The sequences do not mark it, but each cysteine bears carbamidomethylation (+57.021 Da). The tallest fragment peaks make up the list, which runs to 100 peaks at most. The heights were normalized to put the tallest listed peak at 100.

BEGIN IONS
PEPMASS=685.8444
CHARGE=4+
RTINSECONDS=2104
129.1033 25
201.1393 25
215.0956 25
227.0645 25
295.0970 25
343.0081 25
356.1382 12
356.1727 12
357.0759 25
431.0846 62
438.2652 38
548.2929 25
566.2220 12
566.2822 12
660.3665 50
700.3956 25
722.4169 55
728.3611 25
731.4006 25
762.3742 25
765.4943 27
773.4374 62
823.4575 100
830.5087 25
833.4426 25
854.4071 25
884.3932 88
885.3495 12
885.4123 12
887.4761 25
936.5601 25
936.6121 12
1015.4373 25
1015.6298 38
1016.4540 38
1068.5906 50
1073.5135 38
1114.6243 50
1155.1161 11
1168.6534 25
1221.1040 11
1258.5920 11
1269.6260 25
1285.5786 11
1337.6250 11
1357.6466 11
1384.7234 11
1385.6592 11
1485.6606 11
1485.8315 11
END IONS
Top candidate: HFILEEDMLEVDTTMLTPHEVLK - 0.90
Chemical formula: C122H194N28O39S2
Calculated monoisotopic mass: 2739.3499 Da
Bond coverage: 6 of 22
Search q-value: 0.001
Measured neutral mass: 2739.348 Da
Peak assignments:
129.1033,y1-H2O
722.4169,y6
823.4575,y7
936.5601,y8
1015.4373,b8
1168.6534,y10
1384.7234,y12

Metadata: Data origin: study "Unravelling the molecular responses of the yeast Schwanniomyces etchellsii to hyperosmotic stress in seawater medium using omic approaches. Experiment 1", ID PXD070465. The sample: organism: Schwanniomyces etchellsii; strain: CECT 11406; material: yeast cells. The protein sample was treated with trypsin for digestion. Source instrument: TripleTOF 6600+.